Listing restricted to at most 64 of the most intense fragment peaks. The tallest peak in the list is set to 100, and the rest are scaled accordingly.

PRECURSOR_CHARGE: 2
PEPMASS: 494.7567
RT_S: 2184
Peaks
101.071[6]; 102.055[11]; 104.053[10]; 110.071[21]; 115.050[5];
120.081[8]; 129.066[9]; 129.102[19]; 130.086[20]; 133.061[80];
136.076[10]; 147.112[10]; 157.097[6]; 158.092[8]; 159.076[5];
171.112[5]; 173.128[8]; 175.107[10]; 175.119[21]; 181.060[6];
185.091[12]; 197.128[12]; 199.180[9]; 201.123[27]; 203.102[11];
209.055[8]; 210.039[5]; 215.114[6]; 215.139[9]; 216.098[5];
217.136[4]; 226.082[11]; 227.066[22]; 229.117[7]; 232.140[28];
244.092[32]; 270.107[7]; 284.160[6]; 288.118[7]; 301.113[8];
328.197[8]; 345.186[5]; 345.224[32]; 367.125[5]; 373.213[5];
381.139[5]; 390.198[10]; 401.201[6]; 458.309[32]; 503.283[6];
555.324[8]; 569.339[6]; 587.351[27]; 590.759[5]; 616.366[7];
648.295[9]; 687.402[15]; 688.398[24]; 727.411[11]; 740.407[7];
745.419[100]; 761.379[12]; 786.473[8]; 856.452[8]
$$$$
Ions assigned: 175.119 [y1 +R] | 232.140 [y2 +G] | 345.224 [y3 +L] | 458.309 [y4 +I] | 587.351 [y5 +E] | 688.398 [y6 +T] | 745.419 [y7 +G] | 373.213 [y7(2+)] | 244.092 [b2 +DQ] | 301.113 [b3 +G] | 158.092 [y1-NH3] | 215.114 [y2-NH3] | 328.197 [y3-NH3] | 569.339 [y5-H2O] | 727.411 [y7-H2O] | 856.452 [y8-NH3] | 226.082 [b2-H2O] | 227.066 [b2-NH3] | 216.098 [a2] | 159.076 [int. GT] | 171.112 [int. LG] | 270.107 [int. GTE-H2O] | 288.118 [int. GTE] | 401.201 [int. GTEI] | 101.071 [imm. Q] | 102.055 [imm. E]
Peptide call: DQGTEILGR
Probability: 99%
Mods: none
Calculated monoisotopic mass: 987.4985 Da
Share of listed intensity explained: 50%
Bonds covered: 7 of 8
Protein: FACT complex subunit spt16 (dre4, Q8IRG6)
Location: 451-459
Species: Drosophila melanogaster

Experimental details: The sample was taken from Drosophila melanogaster. Enzyme: trypsin. Peptides were fragmented with HCD and the spectra were recorded on Q Exactive.